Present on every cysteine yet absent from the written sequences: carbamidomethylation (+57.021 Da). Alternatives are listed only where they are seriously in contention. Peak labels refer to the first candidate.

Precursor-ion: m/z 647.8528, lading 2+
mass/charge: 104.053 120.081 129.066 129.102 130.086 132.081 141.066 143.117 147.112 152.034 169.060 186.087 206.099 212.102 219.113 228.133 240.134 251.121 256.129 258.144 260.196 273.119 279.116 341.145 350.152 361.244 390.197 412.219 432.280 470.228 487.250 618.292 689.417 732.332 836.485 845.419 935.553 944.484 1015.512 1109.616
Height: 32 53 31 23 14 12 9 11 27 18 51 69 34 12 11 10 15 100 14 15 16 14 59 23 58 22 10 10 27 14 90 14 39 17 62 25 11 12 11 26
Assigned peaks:
| m/z | ion |
|---|---|
| 186.087 | b2 |
| 836.485 | y8 |
| 120.081 | imm F |
| 169.060 | b2-NH3 |
| 689.417 | y7 |
| 147.112 | y1 |
| 432.280 | y4 |
| 1109.616 | y11 |
| 845.419 | b9-H2O |
| 129.102 | y1-H2O |
| 361.244 | y3 |
| 732.332 | b8-H2O |
| 260.196 | y2 |
| 240.134 | int. GSI-H2O |
| 258.144 | int. GSI |
| 273.119 | b3 |
| 130.086 | y1-NH3 |
| 935.553 | y9 |
ID: GQSSVFGSIATLK
Probability correct: 99%
PTMs: none
Calculated monoisotopic mass: 1293.6929 Da
Precursor error: -1.4 ppm
Matched intensity: 47%
Bond coverage: 9 of 12
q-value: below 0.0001
Protein match: Microcystin LR degradation protein MlrC (HMPREF9195_01394, A0AA87NPS9)
Order taken from the database: G1-Q2, G7-I9
Probable co-eluting peptide: MFAVINMPNEK [z=2] - b2 279.116, b3 350.152, y3 390.197, y4 487.250, y5 618.292, y8 944.484

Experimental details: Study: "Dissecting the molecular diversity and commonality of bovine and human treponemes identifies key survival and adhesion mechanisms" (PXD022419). Conditions of this sample: material: cell pellet. Digestion protease: trypsin. Acquisition was done on Q Exactive.